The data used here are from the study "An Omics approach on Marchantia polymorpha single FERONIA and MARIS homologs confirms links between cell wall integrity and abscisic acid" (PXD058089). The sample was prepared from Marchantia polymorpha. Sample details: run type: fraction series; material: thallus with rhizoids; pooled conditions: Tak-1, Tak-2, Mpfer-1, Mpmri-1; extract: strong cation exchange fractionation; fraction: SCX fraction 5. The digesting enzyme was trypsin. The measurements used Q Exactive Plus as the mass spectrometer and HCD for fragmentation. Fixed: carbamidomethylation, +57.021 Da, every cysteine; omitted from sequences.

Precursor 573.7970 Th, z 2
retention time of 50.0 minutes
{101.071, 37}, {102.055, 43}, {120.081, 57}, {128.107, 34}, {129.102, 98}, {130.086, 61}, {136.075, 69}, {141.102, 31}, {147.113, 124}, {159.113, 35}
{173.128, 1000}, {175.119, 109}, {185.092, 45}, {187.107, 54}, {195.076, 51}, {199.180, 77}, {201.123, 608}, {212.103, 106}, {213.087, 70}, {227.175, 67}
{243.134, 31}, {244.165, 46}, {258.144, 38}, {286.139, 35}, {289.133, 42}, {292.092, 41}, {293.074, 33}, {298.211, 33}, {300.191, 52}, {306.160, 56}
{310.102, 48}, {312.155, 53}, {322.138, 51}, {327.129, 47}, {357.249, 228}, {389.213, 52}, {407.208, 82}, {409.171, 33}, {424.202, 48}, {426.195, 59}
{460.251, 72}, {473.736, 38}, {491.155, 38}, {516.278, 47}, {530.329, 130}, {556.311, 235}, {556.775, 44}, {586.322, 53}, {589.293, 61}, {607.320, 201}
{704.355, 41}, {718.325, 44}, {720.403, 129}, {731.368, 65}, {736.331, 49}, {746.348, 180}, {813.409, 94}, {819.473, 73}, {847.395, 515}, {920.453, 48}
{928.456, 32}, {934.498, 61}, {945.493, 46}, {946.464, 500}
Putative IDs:
1) SIVTCNDPLK	confident
Theoretical neutral mass: 1145.5751 Da; Intensity explained: 56%; Bond coverage: 6 of 9; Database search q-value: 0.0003; Neutral mass: 1145.579 Da; Order taken from the database: S1-I2, N6-D7, P8-L9
Peak identities:
ion	m/z
y1 +K	147.113
y3 +PL	357.249
y5 +ND	586.322
y6 +C	746.348
y7 +T	847.395
y7++	424.202
y8 +V	946.464
y8++	473.736
b2 +SI	201.123
b3 +V	300.191
y1-H2O	129.102
y1-NH3	130.086
y8-H2O	928.456
a2	173.128
int. DP-CO	185.092
int. DP	213.087
int. NDP	327.129
int. TCND	491.155